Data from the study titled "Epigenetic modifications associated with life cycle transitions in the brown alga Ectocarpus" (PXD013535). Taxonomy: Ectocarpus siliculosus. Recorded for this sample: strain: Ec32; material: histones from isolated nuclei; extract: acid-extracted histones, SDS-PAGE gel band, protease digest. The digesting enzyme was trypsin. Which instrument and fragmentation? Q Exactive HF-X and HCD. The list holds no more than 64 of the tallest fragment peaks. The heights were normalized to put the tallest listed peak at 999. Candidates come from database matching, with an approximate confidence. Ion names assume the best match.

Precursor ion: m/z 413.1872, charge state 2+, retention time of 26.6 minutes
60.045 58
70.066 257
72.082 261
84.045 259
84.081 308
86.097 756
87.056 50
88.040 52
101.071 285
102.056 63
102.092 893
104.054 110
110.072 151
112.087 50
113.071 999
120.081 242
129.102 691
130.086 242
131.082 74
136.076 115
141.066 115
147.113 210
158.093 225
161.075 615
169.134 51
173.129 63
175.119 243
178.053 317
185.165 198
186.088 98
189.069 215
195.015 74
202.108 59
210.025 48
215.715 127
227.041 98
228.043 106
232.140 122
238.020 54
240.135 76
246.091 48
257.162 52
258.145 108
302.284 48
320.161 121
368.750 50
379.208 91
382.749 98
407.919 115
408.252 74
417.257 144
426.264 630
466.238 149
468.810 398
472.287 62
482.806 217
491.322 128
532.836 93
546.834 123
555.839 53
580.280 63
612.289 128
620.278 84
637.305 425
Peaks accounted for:
- 60.05: S immonium
- 87.06: N immonium
- 104.05: M immonium
- 112.09: R-NH3 immonium
- 120.08: F immonium
- 158.09: y1-NH3
- 161.08: a2
- 175.12: y1
- 189.07: b2
- 232.14: y2
- 246.09: b3
- 379.21: y3
- 466.24: y4
- 580.28: y5
- 620.28: y6-NH3
- 637.31: y6
Top candidate: GMGNSFGR
Reliability: near certain
Modifications: none
Theoretical neutral mass: 824.3599 Da
Bond coverage: 6 of 7
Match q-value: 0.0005
Protein match: chorismate synthase (Esi_0031_0082, D8LKW5)
Position in protein: 43-50
Species: Ectocarpus siliculosus
Observed mass: 824.360 Da
Residues the ladder does not order: G1-M2